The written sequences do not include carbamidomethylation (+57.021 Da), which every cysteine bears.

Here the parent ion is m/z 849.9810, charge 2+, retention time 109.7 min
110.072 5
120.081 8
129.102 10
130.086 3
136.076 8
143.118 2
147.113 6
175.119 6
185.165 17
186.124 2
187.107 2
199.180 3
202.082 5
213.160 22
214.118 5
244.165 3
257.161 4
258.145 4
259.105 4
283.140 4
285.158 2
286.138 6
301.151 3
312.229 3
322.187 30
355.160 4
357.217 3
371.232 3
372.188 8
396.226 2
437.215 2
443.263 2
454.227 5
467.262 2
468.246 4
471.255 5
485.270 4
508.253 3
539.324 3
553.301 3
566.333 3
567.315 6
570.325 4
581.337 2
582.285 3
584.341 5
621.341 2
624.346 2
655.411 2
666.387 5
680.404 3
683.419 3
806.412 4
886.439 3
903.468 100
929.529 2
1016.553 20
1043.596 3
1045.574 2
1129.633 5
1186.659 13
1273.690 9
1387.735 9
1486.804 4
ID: LVVNSGLIPGQIADFR
Assignment confidence: almost certain, 99%
Modifications: none
Formula: C77H127N21O22
Precursor mass error: +0.6 ppm
Backbone bonds with an ion: 13 of 15
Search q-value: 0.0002
Protein: Apolipophorin (GEV33_014302, A0A8J6LD42)
Position in protein: 2376-2391
Species: Tenebrio molitor
Observed mass: 1697.947 Da
Residues the ladder does not order: L1-V2, G10-Q11
Fragment assignments: 120.081 -> imm F | 175.119 -> y1 | 185.165 -> a2 | 186.124 -> internal-VN-CO | 202.082 -> internal-NS | 213.160 -> b2 | 214.118 -> internal-VN | 258.145 -> internal-SGL | 259.105 -> internal-NSG | 283.140 -> internal-PGQ | 301.151 -> internal-VNS | 312.229 -> b3 | 322.187 -> y2 | 372.188 -> internal-NSGL | 396.226 -> internal-IPGQ | 437.215 -> y3 | 467.262 -> internal-PGQIA | 508.253 -> y4 | 553.301 -> b6-NH3 | 570.325 -> b6 | 582.285 -> internal-PGQIAD | 621.341 -> y5 | 666.387 -> b7-NH3 | 806.412 -> y7 | 886.439 -> y8-NH3 | 903.468 -> y8 | 1016.553 -> y9 | 1129.633 -> y10 | 1186.659 -> y11 | 1273.690 -> y12 | 1387.735 -> y13 | 1486.804 -> y14

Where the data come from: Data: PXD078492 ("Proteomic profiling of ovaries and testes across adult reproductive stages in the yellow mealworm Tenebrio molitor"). The sample analysed here came from Tenebrio molitor. Sample details: material: ovary; time: 1 days post-eclosion. Digestion enzyme: trypsin. Instrument = Q Exactive HF; fragmentation = HCD.